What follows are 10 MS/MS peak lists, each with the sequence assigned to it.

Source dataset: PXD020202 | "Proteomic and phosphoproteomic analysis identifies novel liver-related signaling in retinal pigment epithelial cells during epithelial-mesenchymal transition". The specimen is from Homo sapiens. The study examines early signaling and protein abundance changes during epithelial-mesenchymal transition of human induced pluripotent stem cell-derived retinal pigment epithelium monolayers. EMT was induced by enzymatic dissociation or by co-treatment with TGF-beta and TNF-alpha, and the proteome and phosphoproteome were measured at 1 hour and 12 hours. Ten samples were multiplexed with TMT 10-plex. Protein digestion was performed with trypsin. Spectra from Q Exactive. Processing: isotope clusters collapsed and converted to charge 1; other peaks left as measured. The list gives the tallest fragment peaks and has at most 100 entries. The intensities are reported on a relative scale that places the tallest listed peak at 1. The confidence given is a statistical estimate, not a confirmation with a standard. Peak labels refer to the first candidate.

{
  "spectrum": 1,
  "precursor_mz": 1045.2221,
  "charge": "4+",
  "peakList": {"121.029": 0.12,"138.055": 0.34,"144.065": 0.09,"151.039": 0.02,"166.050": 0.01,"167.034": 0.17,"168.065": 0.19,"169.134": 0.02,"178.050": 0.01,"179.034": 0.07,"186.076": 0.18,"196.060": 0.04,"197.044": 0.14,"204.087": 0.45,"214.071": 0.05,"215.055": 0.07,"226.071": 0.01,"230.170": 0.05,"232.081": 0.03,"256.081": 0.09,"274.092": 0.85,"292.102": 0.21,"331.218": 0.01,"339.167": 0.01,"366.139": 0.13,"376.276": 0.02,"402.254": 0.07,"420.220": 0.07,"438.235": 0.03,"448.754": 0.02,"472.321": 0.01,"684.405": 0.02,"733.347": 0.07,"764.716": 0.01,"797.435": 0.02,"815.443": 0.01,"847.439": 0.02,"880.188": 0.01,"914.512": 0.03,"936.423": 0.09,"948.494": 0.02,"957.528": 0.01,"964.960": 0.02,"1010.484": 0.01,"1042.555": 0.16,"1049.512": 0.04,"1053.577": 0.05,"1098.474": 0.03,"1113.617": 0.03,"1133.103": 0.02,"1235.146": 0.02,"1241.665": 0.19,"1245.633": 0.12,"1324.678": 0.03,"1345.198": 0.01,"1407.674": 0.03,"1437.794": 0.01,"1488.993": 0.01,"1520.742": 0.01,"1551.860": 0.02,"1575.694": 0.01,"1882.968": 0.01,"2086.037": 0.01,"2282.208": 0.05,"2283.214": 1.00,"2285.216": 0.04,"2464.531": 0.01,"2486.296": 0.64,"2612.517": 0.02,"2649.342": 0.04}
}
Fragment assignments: 420.22 = y4; 733.35 = y7; 331.22 = b1; 402.25 = b2; 815.44 = b7; 914.51 = b8; 1113.62 = b10; 1241.67 = b11; 1437.79 = b13; 797.44 = b7-H2O; 138.06 = HexNAc fragment; 144.07 = HexNAc fragment; 168.07 = HexNAc-2H2O; 186.08 = HexNAc-H2O; 204.09 = HexNAc; 274.09 = NeuAc-H2O; 292.10 = NeuAc; 366.14 = HexHexNAc; 2283.21 = Y0; 2486.30 = Y1; 230.17 = tag ion
Likeliest peptide: [+229.1629]-TAPAGTSVQAQPVLPTDSASR plus O-linked sugar of composition HexNAc2Hex2NeuAc4 (+1894.646 Da), site not determined (probable, 90%)
Precursor neutral mass: 4176.859 Da

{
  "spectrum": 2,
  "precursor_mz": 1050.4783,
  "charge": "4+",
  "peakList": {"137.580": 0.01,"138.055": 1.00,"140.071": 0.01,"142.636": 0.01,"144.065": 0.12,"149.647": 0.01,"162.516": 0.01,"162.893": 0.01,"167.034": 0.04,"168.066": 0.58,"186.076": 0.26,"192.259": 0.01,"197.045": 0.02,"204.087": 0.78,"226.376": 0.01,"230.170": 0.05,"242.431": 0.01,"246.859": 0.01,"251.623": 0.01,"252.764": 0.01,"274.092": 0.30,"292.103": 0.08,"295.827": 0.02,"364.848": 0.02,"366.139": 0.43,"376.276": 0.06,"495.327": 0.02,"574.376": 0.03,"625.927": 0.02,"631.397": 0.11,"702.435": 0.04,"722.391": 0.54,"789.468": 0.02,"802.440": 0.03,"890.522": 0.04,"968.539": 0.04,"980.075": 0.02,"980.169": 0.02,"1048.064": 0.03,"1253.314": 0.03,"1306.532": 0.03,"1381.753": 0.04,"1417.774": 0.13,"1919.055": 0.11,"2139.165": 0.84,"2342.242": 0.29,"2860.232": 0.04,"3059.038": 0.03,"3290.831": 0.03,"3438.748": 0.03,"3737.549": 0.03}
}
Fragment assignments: 376.28 = y1; 574.38 = y3; 631.40 = y4; 702.44 = y5; 789.47 = y6; 890.52 = y7; 722.39 = b4; 138.06 = HexNAc fragment; 144.07 = HexNAc fragment; 168.07 = HexNAc-2H2O; 186.08 = HexNAc-H2O; 204.09 = HexNAc; 274.09 = NeuAc-H2O; 292.10 = NeuAc; 366.14 = HexHexNAc; 968.54 = Y0++; 2139.17 = Y1; 2342.24 = Y2; 230.17 = tag ion
Likeliest peptide: [+229.1629]-YTLDPNITSAGPTK[+229.1629], glycosylated (about 2263 Da of glycan, composition uncertain) (probable, 90%)
Precursor neutral mass: 4197.884 Da

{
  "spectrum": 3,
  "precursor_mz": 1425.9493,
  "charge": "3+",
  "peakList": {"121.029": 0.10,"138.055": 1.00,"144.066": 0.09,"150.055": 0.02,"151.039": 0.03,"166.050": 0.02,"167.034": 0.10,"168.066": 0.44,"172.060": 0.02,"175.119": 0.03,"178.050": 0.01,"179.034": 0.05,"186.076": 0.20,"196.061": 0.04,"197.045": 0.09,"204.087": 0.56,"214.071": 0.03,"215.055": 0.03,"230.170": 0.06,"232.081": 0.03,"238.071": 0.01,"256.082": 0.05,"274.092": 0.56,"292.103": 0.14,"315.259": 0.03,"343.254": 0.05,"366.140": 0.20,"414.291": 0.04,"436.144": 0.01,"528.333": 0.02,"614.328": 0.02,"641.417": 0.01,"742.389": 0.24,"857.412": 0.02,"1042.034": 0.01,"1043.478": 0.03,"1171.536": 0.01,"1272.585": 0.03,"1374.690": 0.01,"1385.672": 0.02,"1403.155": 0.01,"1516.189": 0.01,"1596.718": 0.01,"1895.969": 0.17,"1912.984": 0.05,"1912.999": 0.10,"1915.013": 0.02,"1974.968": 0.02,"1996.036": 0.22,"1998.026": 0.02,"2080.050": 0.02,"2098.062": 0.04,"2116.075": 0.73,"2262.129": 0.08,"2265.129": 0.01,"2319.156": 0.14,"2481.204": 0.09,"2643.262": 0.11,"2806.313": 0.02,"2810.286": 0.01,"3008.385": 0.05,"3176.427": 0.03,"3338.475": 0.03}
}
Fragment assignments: 175.12 = y1; 614.33 = y4; 742.39 = y5; 857.41 = y6; 1043.48 = y8; 1171.54 = y9; 1272.59 = y10; 1385.67 = y11; 343.25 = b1; 414.29 = b2; 528.33 = b3; 641.42 = b4; 315.26 = a1; 138.06 = HexNAc fragment; 144.07 = HexNAc fragment; 168.07 = HexNAc-2H2O; 186.08 = HexNAc-H2O; 204.09 = HexNAc; 274.09 = NeuAc-H2O; 292.10 = NeuAc; 366.14 = HexHexNAc; 1403.16 = Y5++; 1913.00 = Y0; 2116.08 = Y1; 2319.16 = Y2; 2481.20 = Y3; 2643.26 = Y4; 230.17 = tag ion
Likeliest peptide: [+229.1629]-LANLTQGEDQYYLR with an N-glycan of about 2361 Da, composition not settled, taking the precursor as the M+2 isotope peak (probable, 90%)
Precursor neutral mass: 4274.826 Da

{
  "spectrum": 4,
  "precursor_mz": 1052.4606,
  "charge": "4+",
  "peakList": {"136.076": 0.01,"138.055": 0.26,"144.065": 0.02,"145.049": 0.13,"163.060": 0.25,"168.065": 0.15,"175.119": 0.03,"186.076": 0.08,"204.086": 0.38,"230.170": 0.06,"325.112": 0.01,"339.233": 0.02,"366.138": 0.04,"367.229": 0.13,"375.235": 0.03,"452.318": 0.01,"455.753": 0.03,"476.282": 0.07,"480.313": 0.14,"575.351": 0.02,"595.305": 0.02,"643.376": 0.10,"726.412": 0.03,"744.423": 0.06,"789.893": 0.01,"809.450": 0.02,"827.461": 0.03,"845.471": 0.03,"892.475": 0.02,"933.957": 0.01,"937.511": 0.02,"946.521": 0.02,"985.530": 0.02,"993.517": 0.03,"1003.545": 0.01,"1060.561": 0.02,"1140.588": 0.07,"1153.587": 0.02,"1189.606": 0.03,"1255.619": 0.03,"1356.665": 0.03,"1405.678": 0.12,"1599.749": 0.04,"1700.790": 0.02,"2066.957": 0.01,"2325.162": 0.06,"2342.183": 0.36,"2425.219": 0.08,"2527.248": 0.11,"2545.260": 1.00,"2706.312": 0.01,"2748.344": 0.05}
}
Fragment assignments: 175.12 = y1; 375.24 = y3; 476.28 = y4; 575.35 = y5; 937.51 = y8; 1153.59 = y10; 367.23 = b1; 480.31 = b2; 643.38 = b3; 744.42 = b4; 845.47 = b5; 946.52 = b6; 1003.55 = b7; 1060.56 = b8; 1189.61 = b9; 595.31 = b9++; 1405.68 = b11; 933.96 = b15++; 726.41 = b4-H2O; 827.46 = b5-H2O; 985.53 = b7-H2O; 339.23 = a1; 452.32 = a2; 138.06 = HexNAc fragment; 144.07 = HexNAc fragment; 168.07 = HexNAc-2H2O; 186.08 = HexNAc-H2O; 204.09 = HexNAc; 366.14 = HexHexNAc; 2342.18 = Y0; 2545.26 = Y1; 2748.34 = Y2; 136.08 = imm. Y; 230.17 = tag ion
Likeliest peptide: [+229.1629]-HLYTTTGGETDFTN[+1864.6342]VTSLR (probable, 90%)
Modifications: a TMT 6/10/11-plex tag on the N-terminus and an N-glycan of composition HexNAc2Hex9 on N14; Formula: C169[13C]4H277N28[15N]O90; Mass error: +0.9 ppm; Share of listed intensity explained: 78%; Precursor neutral mass: 4205.813 Da; Residues the ladder does not order: T10-D11, F12-N14, S17-L18

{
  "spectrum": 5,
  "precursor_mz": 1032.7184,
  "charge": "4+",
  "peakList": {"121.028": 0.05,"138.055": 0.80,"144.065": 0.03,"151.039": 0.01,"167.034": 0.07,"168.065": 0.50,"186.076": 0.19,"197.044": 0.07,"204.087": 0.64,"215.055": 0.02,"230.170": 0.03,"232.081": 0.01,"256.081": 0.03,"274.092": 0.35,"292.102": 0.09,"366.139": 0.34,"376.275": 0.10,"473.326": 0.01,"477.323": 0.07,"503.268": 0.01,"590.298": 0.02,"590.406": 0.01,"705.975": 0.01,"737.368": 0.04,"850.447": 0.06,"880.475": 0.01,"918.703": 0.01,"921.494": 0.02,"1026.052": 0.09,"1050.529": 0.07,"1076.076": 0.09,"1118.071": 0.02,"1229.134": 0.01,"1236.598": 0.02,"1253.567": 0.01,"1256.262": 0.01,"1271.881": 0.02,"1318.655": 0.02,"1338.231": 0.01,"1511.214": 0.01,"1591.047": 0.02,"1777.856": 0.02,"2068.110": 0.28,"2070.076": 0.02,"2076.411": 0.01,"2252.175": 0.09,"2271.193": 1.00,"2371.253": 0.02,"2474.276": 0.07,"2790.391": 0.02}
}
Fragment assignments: 376.28 = y1; 477.32 = y2; 590.41 = y3; 503.27 = b3; 590.30 = b4; 737.37 = b5; 850.45 = b6; 921.49 = b7; 1050.53 = b8; 1236.60 = b9; 138.06 = HexNAc fragment; 144.07 = HexNAc fragment; 168.07 = HexNAc-2H2O; 186.08 = HexNAc-H2O; 204.09 = HexNAc; 274.09 = NeuAc-H2O; 292.10 = NeuAc; 366.14 = HexHexNAc; 1318.66 = Y3++; 2068.11 = Y0; 2271.19 = Y1; 2474.28 = Y2; 230.17 = tag ion
Likeliest peptide: [+229.1629]-DASSFLAEWQNITK[+229.1629] with an N-glycan of about 2060 Da, composition not settled (probable, 90%)
Precursor neutral mass: 4126.844 Da

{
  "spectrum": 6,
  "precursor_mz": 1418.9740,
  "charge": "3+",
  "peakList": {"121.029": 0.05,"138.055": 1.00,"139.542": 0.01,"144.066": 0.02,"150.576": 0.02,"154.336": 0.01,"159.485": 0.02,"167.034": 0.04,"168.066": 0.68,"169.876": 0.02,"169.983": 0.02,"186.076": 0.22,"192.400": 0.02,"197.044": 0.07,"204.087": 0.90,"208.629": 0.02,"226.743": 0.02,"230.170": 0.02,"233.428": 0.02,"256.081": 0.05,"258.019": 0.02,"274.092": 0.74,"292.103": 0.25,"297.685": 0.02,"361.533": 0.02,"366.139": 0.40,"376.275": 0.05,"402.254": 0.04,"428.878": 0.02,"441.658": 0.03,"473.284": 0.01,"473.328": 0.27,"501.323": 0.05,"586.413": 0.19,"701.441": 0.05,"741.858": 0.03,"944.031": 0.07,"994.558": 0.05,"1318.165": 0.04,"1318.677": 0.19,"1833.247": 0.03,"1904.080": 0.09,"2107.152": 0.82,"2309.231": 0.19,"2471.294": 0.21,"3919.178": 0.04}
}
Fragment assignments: 376.28 = y1; 473.33 = y2; 586.41 = y3; 402.25 = b2; 501.32 = b3; 701.44 = b5; 1318.68 = b11; 138.06 = HexNAc fragment; 144.07 = HexNAc fragment; 168.07 = HexNAc-2H2O; 186.08 = HexNAc-H2O; 204.09 = HexNAc; 274.09 = NeuAc-H2O; 292.10 = NeuAc; 366.14 = HexHexNAc; 1904.08 = Y0; 2107.15 = Y1; 230.17 = tag ion
Likeliest peptide: [+229.1629]-ATVSINDSVSDLPK[+229.1629], glycosylated (about 2351 Da of glycan, composition uncertain) (probable, 90%)
Precursor neutral mass: 4253.900 Da

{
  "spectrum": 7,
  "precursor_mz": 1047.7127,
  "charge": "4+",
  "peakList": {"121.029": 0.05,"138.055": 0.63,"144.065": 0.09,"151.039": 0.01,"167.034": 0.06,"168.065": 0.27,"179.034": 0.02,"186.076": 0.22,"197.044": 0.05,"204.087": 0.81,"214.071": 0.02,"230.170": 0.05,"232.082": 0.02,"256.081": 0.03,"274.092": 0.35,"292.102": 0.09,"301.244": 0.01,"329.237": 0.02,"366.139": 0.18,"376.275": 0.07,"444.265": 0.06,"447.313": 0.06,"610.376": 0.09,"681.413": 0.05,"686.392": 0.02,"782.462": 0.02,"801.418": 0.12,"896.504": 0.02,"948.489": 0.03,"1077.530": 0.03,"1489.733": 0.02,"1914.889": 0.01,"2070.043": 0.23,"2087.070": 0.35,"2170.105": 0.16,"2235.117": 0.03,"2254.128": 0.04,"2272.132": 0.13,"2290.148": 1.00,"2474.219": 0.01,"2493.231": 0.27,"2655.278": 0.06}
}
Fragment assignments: 376.28 = y1; 447.31 = y2; 610.38 = y3; 681.41 = y4; 782.46 = y5; 896.50 = y6; 329.24 = b1; 444.27 = b2; 686.39 = b4; 801.42 = b5; 948.49 = b6; 1077.53 = b7; 301.24 = a1; 138.06 = HexNAc fragment; 144.07 = HexNAc fragment; 168.07 = HexNAc-2H2O; 186.08 = HexNAc-H2O; 204.09 = HexNAc; 274.09 = NeuAc-H2O; 292.10 = NeuAc; 366.14 = HexHexNAc; 2087.07 = Y0; 2290.15 = Y1; 2493.23 = Y2; 2655.28 = Y3; 230.17 = tag ion
Likeliest peptide: [+229.1629]-VDLEDFENNTAYAK[+229.1629] plus an N-glycan near 2101 Da; its composition is open (probable, 90%)
Precursor neutral mass: 4186.822 Da

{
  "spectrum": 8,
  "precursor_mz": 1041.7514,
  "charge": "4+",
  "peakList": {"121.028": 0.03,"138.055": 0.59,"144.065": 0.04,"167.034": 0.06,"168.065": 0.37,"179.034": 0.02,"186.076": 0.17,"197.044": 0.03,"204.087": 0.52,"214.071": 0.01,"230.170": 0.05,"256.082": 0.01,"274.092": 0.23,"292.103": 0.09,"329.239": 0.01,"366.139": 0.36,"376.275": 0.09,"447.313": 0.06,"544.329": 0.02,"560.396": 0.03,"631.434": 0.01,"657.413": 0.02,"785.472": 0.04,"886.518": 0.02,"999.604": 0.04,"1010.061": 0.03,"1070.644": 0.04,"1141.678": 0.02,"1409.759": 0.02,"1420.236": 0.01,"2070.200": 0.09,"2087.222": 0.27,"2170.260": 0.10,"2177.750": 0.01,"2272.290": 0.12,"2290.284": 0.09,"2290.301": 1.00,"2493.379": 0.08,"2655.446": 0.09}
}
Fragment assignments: 376.28 = y1; 447.31 = y2; 560.40 = y3; 631.43 = y4; 329.24 = b1; 544.33 = b3; 657.41 = b4; 785.47 = b5; 886.52 = b6; 999.60 = b7; 1070.64 = b8; 1141.68 = b9; 138.06 = HexNAc fragment; 144.07 = HexNAc fragment; 168.07 = HexNAc-2H2O; 186.08 = HexNAc-H2O; 204.09 = HexNAc; 274.09 = NeuAc-H2O; 292.10 = NeuAc; 366.14 = HexHexNAc; 2087.22 = Y0; 2290.30 = Y1; 2493.38 = Y2; 2655.45 = Y3; 230.17 = tag ion
Likeliest peptide: [+229.1629]-VQSLQTLAAN[+2075.7299]NSALAK[+229.1629] with an M+1 precursor (probable, 90%)
Modifications: a TMT 6/10/11-plex tag on the N-terminus, an N-glycan of composition HexNAc4Hex6NeuAc1 on N10 and a TMT 6/10/11-plex tag on K16; Formula: C164[13C]8H290N28[15N]2O86; Share of listed intensity explained: 87%; Precursor neutral mass: 4162.976 Da (M+1 peak); Residues the ladder does not order: Q2-S3, N10-S12

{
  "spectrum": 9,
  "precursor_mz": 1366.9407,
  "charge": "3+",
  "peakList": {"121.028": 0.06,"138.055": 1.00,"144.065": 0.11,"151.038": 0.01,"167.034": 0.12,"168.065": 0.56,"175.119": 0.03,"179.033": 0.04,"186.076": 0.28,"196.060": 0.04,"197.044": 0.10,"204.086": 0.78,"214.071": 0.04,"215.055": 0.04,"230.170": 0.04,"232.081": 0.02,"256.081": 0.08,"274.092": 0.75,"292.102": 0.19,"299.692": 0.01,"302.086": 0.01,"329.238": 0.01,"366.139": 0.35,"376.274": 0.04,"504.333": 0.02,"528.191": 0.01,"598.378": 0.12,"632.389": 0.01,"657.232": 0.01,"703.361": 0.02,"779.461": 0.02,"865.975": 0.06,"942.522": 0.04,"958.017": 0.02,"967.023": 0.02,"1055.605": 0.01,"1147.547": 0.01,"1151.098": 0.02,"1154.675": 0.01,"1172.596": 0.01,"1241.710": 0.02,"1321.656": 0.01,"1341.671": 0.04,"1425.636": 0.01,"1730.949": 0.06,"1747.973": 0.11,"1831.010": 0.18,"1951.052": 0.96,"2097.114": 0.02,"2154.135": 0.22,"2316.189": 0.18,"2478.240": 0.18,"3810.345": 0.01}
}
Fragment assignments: 376.27 = y1; 504.33 = y2; 632.39 = y3; 779.46 = y4; 942.52 = y5; 1055.61 = y6; 1154.68 = y7; 1241.71 = y8; 138.06 = HexNAc fragment; 144.07 = HexNAc fragment; 168.07 = HexNAc-2H2O; 186.08 = HexNAc-H2O; 204.09 = HexNAc; 274.09 = NeuAc-H2O; 292.10 = NeuAc; 366.14 = HexHexNAc; 528.19 = Hex2HexNAc; 657.23 = HexHexNAcNeuAc; 1747.97 = Y0; 1951.05 = Y1; 2097.11 = Y1+Fuc; 2154.14 = Y2; 2316.19 = Y3; 2478.24 = Y4; 230.17 = tag ion
Likeliest peptide: [+229.1629]-N[+2350.8304]YSVLYFQQK[+229.1629] (probable, 90%)
Modifications: a TMT 6/10/11-plex tag on the N-terminus, an N-glycan of composition HexNAc4Hex5Fuc1NeuAc2 on N1 and a TMT 6/10/11-plex tag on K10; Formula: C167[13C]8H274N22[15N]2O86; Mass error: -0.3 ppm; Share of listed intensity explained: 83%; Precursor neutral mass: 4097.800 Da; Residues the ladder does not order: N1-Y2

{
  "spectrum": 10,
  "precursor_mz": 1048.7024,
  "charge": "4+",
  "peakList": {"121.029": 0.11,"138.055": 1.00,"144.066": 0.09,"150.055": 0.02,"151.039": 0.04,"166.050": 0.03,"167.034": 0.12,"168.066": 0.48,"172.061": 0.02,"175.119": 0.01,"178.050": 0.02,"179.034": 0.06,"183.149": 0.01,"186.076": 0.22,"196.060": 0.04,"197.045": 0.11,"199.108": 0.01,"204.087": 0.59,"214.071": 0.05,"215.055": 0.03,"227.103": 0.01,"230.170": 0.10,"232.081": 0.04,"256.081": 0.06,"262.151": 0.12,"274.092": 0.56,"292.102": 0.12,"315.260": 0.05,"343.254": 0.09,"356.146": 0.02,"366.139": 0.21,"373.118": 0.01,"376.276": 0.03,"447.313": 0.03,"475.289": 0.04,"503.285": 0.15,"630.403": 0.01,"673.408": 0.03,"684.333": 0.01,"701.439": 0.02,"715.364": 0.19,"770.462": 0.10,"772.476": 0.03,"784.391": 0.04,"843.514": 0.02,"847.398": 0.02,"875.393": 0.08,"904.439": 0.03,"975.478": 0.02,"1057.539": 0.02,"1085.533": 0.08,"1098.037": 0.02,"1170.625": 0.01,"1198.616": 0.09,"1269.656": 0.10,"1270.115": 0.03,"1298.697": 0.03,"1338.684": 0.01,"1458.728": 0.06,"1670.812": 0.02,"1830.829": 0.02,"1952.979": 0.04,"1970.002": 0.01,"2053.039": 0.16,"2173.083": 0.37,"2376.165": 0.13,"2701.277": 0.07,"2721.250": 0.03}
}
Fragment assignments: 175.12 = y1; 262.15 = y2; 343.25 = b1; 503.29 = b2; 715.36 = b4; 875.39 = b5; 1085.53 = b7; 1198.62 = b8; 1269.66 = b9; 684.33 = y6-NH3; 315.26 = a1; 475.29 = a2; 847.40 = a5; 1057.54 = a7; 1170.63 = a8; 138.06 = HexNAc fragment; 144.07 = HexNAc fragment; 168.07 = HexNAc-2H2O; 186.08 = HexNAc-H2O; 204.09 = HexNAc; 274.09 = NeuAc-H2O; 292.10 = NeuAc; 366.14 = HexHexNAc; 1970.00 = Y0; 2173.08 = Y1; 2376.17 = Y2; 373.12 = internal C[+57.0215]PD; 230.17 = tag ion
Likeliest peptide: [+229.1629]-LC[+57.0215]PDC[+57.0215]PLLAPLNDSR, glycosylated (about 2222 Da of glycan, composition uncertain) (probable, 90%)
Precursor neutral mass: 4190.780 Da